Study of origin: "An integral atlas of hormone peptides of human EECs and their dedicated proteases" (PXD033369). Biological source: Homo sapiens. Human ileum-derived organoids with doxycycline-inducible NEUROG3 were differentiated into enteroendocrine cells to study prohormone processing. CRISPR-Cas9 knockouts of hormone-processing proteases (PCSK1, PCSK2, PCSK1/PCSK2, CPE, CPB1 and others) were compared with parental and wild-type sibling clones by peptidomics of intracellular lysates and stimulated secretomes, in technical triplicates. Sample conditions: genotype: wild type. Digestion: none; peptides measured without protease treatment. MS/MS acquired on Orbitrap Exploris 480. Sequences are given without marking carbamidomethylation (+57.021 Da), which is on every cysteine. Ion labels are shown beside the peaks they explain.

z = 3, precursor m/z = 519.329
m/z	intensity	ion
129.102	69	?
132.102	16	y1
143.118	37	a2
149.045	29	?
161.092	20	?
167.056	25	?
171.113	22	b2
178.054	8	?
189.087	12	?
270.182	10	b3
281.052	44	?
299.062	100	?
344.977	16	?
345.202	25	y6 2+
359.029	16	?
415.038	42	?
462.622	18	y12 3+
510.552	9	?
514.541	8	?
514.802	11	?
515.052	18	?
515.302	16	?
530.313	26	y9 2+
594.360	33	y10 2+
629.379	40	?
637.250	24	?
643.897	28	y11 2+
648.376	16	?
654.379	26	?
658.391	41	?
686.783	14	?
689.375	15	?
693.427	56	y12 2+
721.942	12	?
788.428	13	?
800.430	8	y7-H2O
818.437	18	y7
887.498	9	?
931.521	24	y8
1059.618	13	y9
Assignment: AVVVKKIETRDGKL
Confidence: fairly confident, 90%
Formula: C69H126N20O20 | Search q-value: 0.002 | Protein match: Keratin, type II cytoskeletal 8 (KRT8, P05787) | Species: Homo sapiens | Observed mass: 1554.965 Da | Residues the ladder does not order: A1-V2, T9-K13